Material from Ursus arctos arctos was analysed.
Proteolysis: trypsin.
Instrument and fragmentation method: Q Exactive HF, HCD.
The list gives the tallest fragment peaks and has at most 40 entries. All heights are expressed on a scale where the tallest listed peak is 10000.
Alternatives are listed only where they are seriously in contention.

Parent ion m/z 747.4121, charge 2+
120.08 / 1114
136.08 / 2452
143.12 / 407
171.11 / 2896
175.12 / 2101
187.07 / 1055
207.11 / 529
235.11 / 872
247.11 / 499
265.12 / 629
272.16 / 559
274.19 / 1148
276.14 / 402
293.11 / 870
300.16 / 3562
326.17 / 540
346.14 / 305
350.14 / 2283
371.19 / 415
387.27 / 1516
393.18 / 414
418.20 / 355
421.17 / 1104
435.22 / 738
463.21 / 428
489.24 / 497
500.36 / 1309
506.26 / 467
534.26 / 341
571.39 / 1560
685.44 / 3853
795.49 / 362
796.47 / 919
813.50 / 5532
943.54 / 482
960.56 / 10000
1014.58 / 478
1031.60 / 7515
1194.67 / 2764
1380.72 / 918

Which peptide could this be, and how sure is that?
- LGEYAFQNALLVR | 0.99

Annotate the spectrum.
  120.08 F immonium
  136.08 Y immonium
  143.12 a(2)
  171.11 b(2)
  175.12 y(1)
  187.07 int. GE
  207.11 int. YA-CO
  235.11 int. YA
  265.12 int. EY-CO
  272.16 a(3)
  274.19 y(2)
  276.14 int. FQ
  293.11 int. EY
  300.16 b(3)
  350.14 int. GEY
  387.27 y(3)
  421.17 int. GEYA
  435.22 a(4)
  463.21 b(4)
  500.36 y(4)
  506.26 a(5)
  534.26 b(5)
  571.39 y(5)
  685.44 y(6)
  796.47 y(7)-NH3
  813.50 y(7)
  943.54 y(8)-NH3
  960.56 y(8)
  1014.58 y(9)-NH3
  1031.60 y(9)
  1194.67 y(10)
  1380.72 y(12)

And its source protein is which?
Albumin (ALB, A0A452QRW5, Ursus americanus), residues 419 to 431 (shared; other genes: 1).

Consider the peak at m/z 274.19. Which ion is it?
The signal at m/z 274.19 corresponds to y(2), namely the last 2 residues (VR), charge 1+.

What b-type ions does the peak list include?
b2, b3, b4 and b5.

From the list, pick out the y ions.
y1, y2, y3, y4, y5, y6, y7, y8, y9, y10 and y12.